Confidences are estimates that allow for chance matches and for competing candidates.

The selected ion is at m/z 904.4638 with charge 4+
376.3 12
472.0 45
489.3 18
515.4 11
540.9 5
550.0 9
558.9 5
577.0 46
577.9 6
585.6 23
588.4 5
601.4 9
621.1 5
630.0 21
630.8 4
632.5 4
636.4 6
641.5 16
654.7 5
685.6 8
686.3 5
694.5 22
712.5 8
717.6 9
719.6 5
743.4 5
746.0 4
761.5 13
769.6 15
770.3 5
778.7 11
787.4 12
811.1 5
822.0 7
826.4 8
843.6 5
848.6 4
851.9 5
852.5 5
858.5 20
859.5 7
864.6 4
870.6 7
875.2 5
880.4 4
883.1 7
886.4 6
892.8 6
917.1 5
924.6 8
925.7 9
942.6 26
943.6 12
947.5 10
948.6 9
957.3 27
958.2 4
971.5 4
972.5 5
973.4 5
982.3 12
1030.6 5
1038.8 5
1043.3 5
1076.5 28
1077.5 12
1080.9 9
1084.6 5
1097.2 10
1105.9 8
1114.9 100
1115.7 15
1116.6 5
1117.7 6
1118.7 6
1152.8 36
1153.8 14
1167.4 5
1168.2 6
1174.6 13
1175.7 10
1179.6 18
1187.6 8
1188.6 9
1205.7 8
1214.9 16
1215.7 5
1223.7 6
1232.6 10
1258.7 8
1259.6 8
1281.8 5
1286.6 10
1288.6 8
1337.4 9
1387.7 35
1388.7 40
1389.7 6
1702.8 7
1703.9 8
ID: (tmt)-EEEGLANGSAAEPAM(ox)PNTYGVEPLPQEVLK(tmt), probability 99%
Elemental formula: C152[13C]8H254N36[15N]2O54S
Theoretical neutral mass: 3613.8227 Da
Error: +0.9 ppm
Share of listed intensity explained: 54%
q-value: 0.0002
Protein match: DNA replication licensing factor MCM2 (MCM2, P49736)
Species: Homo sapiens
Precursor neutral mass: 3613.826 Da
Fragment assignments: 376.3 -> y1, 489.3 -> y2, 588.4 -> y3, 717.6 -> y4, 942.6 -> y6, 472.0 -> y6++, 1152.8 -> y8, 577.0 -> y8++, 1281.8 -> y9, 641.5 -> y9++, 719.6 -> y11++, 957.3 -> y15++, 1030.6 -> y16++, 1114.9 -> y18++, 1179.6 -> y19++, 1214.9 -> y20++, 787.4 -> b5, 858.5 -> b6, 972.5 -> b7, 515.4 -> b8++, 1187.6 -> b10, 1258.7 -> b11, 630.0 -> b11++, 1387.7 -> b12, 694.5 -> b12++, 1702.8 -> b15, 1232.6 -> b22++, 1337.4 -> b24++, 924.6 -> y6-H2O, 1038.8 -> y7-NH3, 859.5 -> b6 iso1, 943.6 -> y6 iso1, 1153.8 -> y8 iso1, 1259.6 -> b11 iso1, 1703.9 -> b15 iso1

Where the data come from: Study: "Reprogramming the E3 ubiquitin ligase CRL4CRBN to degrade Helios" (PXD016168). The specimen is from Homo sapiens. Sample conditions: run type: fraction series; strain: Jurkat; material: cells; health: T-cell acute lymphoblastic leukemia cell line; time: 4 hours; tmt channels: vehicle (DMSO) x3, ALV1 1 µM, ALV2 1 µM; fraction: 24. Peptides were produced with trypsin as the protease. Fragment spectra were generated by CID and measured on Orbitrap Fusion Lumos. The fragment scans are low resolution (about ±0.5 m/z).